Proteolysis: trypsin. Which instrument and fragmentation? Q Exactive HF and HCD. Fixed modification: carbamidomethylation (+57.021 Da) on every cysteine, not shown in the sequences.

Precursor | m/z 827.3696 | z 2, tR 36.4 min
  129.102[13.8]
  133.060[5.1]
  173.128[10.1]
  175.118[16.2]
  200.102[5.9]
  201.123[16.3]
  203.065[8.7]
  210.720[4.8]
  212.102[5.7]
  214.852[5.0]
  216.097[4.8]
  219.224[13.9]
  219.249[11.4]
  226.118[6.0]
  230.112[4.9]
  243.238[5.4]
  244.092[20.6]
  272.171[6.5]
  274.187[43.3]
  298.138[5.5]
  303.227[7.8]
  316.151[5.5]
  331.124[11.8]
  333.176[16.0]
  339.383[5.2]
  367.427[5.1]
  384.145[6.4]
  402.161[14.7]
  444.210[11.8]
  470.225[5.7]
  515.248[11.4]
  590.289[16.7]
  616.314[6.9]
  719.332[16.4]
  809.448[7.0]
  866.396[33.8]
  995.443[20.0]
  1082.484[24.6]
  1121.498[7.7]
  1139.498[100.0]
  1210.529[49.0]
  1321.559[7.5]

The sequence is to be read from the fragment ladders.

Converting the precursor at m/z 827.3696 (2+) to neutral mass gives 1652.725 Da.

The y ladder begins at 19.018 (water plus a proton) and is read from the C-terminus:
y1 175.118: +156.100 = R
y2 274.187: +99.069 = V
y ion 590.289: +316.102 = an unassigned stretch
y ion 719.332: +129.043 = E
y ion 866.396: +147.064 = F
y ion 995.443: +129.047 = E
y ion 1082.484: +87.041 = S
y ion 1139.498: +57.014 = G
y ion 1210.529: +71.031 = A
Mass difference, last y ion to MH+: 443.20 = an unassigned stretch

b series read N-terminus first; origin at a proton (1.007):
b2 201.123: +200.116 = maybe L/I + S, or T + V; order not shown
b3 316.151: +115.028 = D
b4 444.210: +128.059 = Q
b5 515.248: +71.038 = A

What the steps support is [gap 200.116]DQAGSEFE[gap 316.102]VR; they leave the rest open.

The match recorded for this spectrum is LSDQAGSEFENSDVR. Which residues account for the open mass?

LS weighs 200.116, for the gap of 200.116.
NSD weighs 316.102, for the gap of 316.102.
The whole peptide comes to 1652.728 Da, against 1652.725 measured.

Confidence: firm
Peak annotations: 173.128: a2, 175.118: y1, 200.102: internal QA, 201.123: b2, 203.065: internal SD, 216.097: internal AGS, 244.092: internal DQ, 274.187: y2, 298.138: b3-H2O, 316.151: b3, 331.124: internal SDQ, 402.161: internal SDQA, 444.210: b4, 515.248: b5, 590.289: y5, 719.332: y6, 866.396: y7, 995.443: y8, 1082.484: y9, 1121.498: y10-H2O, 1139.498: y10, 1210.529: y11, 1321.559: y12-NH3